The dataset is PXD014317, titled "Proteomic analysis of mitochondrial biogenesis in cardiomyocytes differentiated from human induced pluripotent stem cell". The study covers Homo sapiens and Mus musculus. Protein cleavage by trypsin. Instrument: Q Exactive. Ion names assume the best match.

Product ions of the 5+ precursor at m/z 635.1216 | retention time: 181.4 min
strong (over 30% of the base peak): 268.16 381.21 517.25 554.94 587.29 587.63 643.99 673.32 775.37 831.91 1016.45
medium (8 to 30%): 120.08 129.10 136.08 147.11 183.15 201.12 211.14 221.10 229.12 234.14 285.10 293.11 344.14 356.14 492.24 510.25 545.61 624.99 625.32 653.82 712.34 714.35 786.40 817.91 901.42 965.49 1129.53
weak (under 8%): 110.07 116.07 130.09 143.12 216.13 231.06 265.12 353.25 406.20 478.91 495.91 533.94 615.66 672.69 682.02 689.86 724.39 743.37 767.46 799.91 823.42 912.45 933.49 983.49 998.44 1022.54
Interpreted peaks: {"147.11": "y1 +K", "234.14": "y2 +S", "381.21": "y3 +F", "510.25": "y4 +E", "673.32": "y5 +Y", "786.40": "y6 +I", "901.42": "y7 +D", "1016.45": "y8 +D", "1129.53": "y9 +L", "285.10": "b2 +M[Oxidation]H", "356.14": "b3 +A", "653.82": "b12++", "478.91": "b13+++ +Q", "775.37": "b14++ +D", "517.25": "b14+++", "831.91": "b15++ +L", "554.94": "b15+++", "587.29": "b16+++ +P", "624.99": "b17+++ +L", "965.49": "b18++ +G", "643.99": "b18+++", "129.10": "y1-H2O", "130.09": "y1-NH3", "216.13": "y2-H2O", "492.24": "y4-H2O", "998.44": "y8-H2O", "221.10": "b2-CH4SO", "183.15": "internal-LP-CO", "201.12": "internal-DL-CO", "211.14": "internal-LP", "229.12": "internal-DL", "231.06": "internal-DD", "265.12": "internal-YE-CO", "268.16": "internal-PLG", "293.11": "internal-YE", "344.14": "internal-LDD", "110.07": "imm. H", "120.08": "imm. F", "136.08": "imm. Y", "587.63": "b16+++ iso1", "625.32": "b17+++ iso1"}
Proposed sequence: M[Oxidation]HAAYIRPGGVHQDLPLGLLDDIYEFSK 0.99
Elemental formula: C144H219N37O42S; Monoisotopic mass: 3170.5859 Da; Precursor error: -4.5 ppm; Source protein: NADH dehydrogenase [ubiquinone] iron-sulfur protein 2, mitochondrial (Ndufs2, Q91WD5); Protein positions: 222-249; Protein's organism: Mus musculus; Order not shown by the fragments: M1-H2, A4-H12